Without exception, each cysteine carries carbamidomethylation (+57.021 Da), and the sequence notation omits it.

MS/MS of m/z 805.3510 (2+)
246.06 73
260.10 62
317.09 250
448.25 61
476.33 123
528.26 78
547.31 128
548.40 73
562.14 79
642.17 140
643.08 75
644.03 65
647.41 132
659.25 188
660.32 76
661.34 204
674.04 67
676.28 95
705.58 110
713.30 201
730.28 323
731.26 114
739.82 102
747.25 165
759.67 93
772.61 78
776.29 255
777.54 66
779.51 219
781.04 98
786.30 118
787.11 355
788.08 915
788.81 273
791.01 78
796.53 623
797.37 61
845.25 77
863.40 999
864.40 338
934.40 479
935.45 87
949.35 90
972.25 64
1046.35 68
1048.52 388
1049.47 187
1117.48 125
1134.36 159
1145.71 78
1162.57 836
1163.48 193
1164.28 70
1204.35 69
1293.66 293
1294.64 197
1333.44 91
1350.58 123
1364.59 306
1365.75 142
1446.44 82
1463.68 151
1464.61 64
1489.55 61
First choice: MNAMNNASDNASELK (prob. 99%)
Monoisotopic mass: 1608.6872 Da; Error: +0.1 ppm; Cleavages seen: 13 of 14; Taxon: Ceratopteris richardii; Measured neutral mass: 1608.687 Da
Matched peaks:
y2 260.10
y4 476.33
y5 547.31
y6 661.34
y7 776.29
y8 863.40
y9 934.40
y10 1048.52
y11 1162.57
y12 1293.66
y12(2+) 647.41
y13 1364.59
y14(2+) 739.82
b2 246.06
b3 317.09
b4 448.25
b5 562.14
b6 676.28
b7 747.25
b9 949.35
b11 1134.36
b13 1350.58
b14 1463.68
y8-H2O 845.25
b6-NH3 659.25
b7-NH3 730.28
b10-NH3 1046.35
b11-NH3 1117.48
b12-NH3 1204.35
b13-NH3 1333.44
parent-H2O(2+) 796.53
b6-NH3+i 660.32
b7-NH3+i 731.26
y8+i 864.40
y9+i 935.45
y10+i 1049.47
y11+i 1163.48
y12+i 1294.64
y13+i 1365.75
b14+i 1464.61

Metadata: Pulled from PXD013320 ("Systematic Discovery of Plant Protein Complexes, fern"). The sample was taken from Ceratopteris richardii. Recorded for this sample: run type: fraction series; material: frond extract; extract: native extract, size exclusion chromatography. The sample was digested using trypsin. Spectra were acquired on Orbitrap Fusion. Fragments were measured at unit resolution, so match them within 0.5 m/z.